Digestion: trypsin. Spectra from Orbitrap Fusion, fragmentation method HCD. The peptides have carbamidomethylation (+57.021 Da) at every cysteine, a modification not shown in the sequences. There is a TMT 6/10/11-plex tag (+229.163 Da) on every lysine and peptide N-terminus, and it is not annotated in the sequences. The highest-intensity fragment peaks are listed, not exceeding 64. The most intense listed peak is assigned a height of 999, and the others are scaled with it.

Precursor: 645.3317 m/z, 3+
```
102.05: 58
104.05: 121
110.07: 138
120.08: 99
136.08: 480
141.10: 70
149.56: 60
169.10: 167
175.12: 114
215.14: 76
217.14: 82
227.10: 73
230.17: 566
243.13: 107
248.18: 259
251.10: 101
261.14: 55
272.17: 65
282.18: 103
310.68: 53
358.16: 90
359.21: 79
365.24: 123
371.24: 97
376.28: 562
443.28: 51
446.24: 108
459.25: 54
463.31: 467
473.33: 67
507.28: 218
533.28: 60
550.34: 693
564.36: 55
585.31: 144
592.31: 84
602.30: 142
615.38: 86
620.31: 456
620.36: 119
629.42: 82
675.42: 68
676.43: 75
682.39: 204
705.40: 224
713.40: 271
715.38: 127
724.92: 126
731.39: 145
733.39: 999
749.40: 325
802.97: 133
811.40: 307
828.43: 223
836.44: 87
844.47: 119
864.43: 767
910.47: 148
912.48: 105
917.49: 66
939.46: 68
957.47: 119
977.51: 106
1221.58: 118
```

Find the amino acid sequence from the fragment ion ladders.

For precursor m/z 645.3317 and charge 3+: neutral mass 1932.973 Da.

y series read C-terminus first; origin at water plus a proton (19.018):
y1 376.28: +357.26 = K(+229.16)
y2 463.31: +87.03 = S
y3 550.34: +87.03 = S
y4 713.40: +163.06 = Y
y5 828.43: +115.03 = D
y6 957.47: +129.04 = E
End of the y ladder to MH+: 976.51 = an unresolved gap

b series, read from the N-terminus, starting from a proton (1.007):
b2 446.24: +445.23 = a gap, perhaps D + T, or E + S, after taking off the terminal +229.16
b3 533.28: +87.04 = S
b4 620.31: +87.03 = S
b5 733.39: +113.08 = L/I
b6 864.43: +131.04 = M
b7 977.51: +113.08 = L/I
b9 1221.58: +244.07 = a gap, perhaps D + E, or M(+15.99) + P

So far the sequence reads {445.23}SSLMLEDYSSK, with masses in place of the unread parts. Each L may be isoleucine.

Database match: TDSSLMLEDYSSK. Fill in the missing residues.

445.23 Da is [TMT6plex]-TD, whose residues add up to 445.238.
Peptide mass: 1932.976 Da (calculated).

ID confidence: 99%
Ion assignments: imm E at 102.05, imm M at 104.05, imm Y at 136.08, internal LE-CO at 215.14, whole tag at 230.17, internal LE at 243.13, internal YS at 251.10, internal LED at 358.16, y(1)+ at 376.28, b(2)+ at 446.24, y(2)+ at 463.31, b(3)+ at 533.28, y(3)+ at 550.34, a(4)+ at 592.31, b(4)-H2O+ at 602.30, b(4)+ at 620.31, a(5)+ at 705.40, y(4)+ at 713.40, b(5)-H2O+ at 715.38, b(5)+ at 733.39, y(5)-NH3+ at 811.40, y(5)+ at 828.43, a(6)+ at 836.44, b(6)+ at 864.43, y(6)-H2O+ at 939.46, y(6)+ at 957.47, b(7)+ at 977.51, b(9)+ at 1221.58